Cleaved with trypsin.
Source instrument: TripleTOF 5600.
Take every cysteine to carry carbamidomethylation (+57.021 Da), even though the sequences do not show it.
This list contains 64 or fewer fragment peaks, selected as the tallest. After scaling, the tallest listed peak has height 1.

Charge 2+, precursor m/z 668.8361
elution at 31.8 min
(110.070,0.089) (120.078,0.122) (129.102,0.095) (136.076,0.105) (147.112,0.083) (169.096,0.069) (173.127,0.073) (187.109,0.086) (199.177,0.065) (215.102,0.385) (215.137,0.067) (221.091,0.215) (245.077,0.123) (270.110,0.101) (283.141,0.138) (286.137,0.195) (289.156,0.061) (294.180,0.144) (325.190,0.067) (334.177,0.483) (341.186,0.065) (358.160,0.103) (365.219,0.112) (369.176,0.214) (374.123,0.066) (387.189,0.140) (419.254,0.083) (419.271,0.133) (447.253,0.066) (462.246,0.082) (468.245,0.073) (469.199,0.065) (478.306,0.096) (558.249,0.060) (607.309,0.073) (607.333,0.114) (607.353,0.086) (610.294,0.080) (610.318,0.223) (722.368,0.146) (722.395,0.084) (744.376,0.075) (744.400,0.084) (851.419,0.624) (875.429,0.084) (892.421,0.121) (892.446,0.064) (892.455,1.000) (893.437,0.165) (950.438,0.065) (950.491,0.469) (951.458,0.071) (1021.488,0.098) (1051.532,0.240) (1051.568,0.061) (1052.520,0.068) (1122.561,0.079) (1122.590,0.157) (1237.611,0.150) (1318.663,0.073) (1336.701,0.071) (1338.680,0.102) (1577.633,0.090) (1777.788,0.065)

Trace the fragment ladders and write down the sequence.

For the precursor at m/z 668.8361 in charge state 2+, the neutral mass is 1335.658 Da.

Reading the y ions from the C-terminus, with water plus a proton (19.018) as the start:
y1 147.112: +128.094 = K
y2 294.180: +147.068 = F
y3 365.219: +71.039 = A
y4 478.306: +113.087 = L/I
y5 607.353: +129.047 = E
y6 722.368: +115.015 = D
y7 851.419: +129.051 = E
y8 950.491: +99.072 = V
y9 1051.532: +101.041 = T
y10 1122.561: +71.029 = A
From the final y ion to the whole peptide (MH+): 214.10 = possibly D + V (order not shown)

Start at 1.007 (a proton) and follow the b series from the N-terminus:
b2 215.102: +214.095 = possibly D + V (order not shown)
b3 286.137: +71.035 = A
b4 387.189: +101.052 = T

Putting the steps together: [gap 214.095]ATVEDELAFK. This is not a full sequence. Any L could be I.

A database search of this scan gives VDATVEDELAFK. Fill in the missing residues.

VD accounts for the 214.095 gap (calc. 214.095).
The whole peptide comes to 1335.656 Da, against 1335.658 measured.

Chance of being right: 99%
Peaks accounted for: 120.078 immonium F | 129.102 y1-H2O | 147.112 y1 | 187.109 a2 | 215.102 b2 | 286.137 b3 | 294.180 y2 | 358.160 DEL internal | 365.219 y3 | 369.176 b4-H2O | 374.123 EDE internal | 387.189 b4 | 468.245 b5-H2O | 478.306 y4 | 607.353 y5 | 610.294 y11-H2O++ | 722.368 y6 | 851.419 y7 | 950.491 y8 | 1051.532 y9 | 1122.561 y10 | 1237.611 y11